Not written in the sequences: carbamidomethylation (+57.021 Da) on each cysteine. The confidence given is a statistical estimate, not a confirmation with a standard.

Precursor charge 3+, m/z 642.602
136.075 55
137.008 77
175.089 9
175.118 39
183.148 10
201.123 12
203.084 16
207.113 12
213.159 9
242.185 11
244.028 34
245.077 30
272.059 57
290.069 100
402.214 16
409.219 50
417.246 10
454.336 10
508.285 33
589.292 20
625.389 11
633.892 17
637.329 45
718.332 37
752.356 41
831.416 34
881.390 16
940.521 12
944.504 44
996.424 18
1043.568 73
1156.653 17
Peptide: AMYDYSAQDEDEVSFR
Conf.: secure
Formula: C82H116N20O32S
Monoisotopic mass: 1924.7785 Da
Explained intensity: 33%
Peak identities: y1+ 175.118, y3+ 409.219, y4+ 508.285, y5+ 637.329, y6+ 752.356, y7+ 881.390, y8+ 996.424, b2+ 203.084, a2+ 175.089, Y immonium 136.075

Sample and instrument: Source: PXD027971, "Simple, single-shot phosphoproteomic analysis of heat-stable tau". The study's record names Macaca mulatta and Rattus norvegicus. Recorded for this sample: material: dorsolateral prefrontal cortex; time: 7 years of age; age group: young; extract: heat-stable fraction, total lysate (unenriched). Digestion: trypsin. Measured on Q Exactive.